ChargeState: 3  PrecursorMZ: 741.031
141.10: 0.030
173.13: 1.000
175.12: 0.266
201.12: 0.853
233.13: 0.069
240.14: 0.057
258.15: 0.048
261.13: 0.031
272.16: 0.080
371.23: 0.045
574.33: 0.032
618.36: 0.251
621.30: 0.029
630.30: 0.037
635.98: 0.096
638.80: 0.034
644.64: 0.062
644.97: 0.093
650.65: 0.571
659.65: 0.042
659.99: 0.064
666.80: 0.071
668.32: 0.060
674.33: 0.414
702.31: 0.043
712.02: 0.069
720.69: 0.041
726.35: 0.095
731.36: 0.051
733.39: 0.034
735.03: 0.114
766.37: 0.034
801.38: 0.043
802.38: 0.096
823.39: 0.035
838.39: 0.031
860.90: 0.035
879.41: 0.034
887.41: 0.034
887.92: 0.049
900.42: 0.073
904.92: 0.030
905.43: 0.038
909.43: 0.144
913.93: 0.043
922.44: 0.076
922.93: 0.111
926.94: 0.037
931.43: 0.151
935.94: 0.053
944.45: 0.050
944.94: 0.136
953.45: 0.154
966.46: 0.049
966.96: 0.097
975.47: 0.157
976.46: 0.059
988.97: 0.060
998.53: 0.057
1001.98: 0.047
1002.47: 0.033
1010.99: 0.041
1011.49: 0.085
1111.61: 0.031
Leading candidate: unidentified
Neutral mass: 2220.071 Da

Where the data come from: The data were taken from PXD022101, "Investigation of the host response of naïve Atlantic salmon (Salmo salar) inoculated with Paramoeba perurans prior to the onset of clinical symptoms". Taxonomy: Salmo salar. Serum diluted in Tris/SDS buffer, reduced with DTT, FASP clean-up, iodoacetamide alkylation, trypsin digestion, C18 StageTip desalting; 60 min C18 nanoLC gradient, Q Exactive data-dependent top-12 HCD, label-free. Experimental condition: material: blood serum. Proteins were digested with trypsin. The instrument was Q Exactive, and the fragmentation method was HCD.